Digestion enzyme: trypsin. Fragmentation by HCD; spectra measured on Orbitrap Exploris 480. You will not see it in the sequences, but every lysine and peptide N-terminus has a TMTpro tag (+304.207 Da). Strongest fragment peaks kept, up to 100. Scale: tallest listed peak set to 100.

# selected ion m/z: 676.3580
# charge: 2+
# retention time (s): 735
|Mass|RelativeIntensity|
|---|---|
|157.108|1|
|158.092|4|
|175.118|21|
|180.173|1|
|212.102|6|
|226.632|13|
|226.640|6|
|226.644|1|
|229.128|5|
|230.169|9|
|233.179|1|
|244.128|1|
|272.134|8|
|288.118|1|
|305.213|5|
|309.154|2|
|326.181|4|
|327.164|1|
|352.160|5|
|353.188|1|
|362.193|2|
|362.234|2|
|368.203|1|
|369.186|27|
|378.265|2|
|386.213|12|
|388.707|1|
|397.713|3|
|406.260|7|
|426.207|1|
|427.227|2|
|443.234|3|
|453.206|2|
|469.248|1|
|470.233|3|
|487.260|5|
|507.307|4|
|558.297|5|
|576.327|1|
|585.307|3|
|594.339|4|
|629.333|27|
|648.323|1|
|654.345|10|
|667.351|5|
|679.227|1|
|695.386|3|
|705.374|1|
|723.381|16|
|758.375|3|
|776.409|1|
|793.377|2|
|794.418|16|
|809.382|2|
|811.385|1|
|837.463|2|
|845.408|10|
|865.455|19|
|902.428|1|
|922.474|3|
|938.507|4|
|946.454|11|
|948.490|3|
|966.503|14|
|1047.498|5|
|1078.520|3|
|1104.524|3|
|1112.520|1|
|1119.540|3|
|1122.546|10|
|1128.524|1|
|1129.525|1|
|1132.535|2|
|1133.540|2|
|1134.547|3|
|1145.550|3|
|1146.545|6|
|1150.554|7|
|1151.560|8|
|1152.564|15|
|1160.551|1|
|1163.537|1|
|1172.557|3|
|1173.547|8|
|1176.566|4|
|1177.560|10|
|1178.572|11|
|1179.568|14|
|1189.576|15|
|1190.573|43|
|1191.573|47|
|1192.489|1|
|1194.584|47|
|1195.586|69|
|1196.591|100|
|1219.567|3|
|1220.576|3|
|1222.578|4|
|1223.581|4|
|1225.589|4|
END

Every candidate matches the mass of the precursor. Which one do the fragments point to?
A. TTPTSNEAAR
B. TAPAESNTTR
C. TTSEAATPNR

Choose C, TTSEAATPNR. b and y ions matched: 5 for A, 3 for B and 15 for C.

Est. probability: 99%
Fragment ions:
175.118  y1
386.213  y3
487.260  y4
558.297  y5
629.333  y6
758.375  y7
845.408  y8
946.454  y9
406.260  b1
507.307  b2
594.339  b3
723.381  b4
794.418  b5
865.455  b6
966.503  b7
157.108  y1-H2O
158.092  y1-NH3
272.134  y2-NH3
368.203  y3-H2O
369.186  y3-NH3
469.248  y4-H2O
470.233  y4-NH3
576.327  b3-H2O
705.374  b4-H2O
776.409  b5-H2O
948.490  b7-H2O
378.265  a1
695.386  a4
837.463  a6
938.507  a7
667.351  p-H2O++
244.128  internal AAT
288.118  internal SEA
305.213  tag ion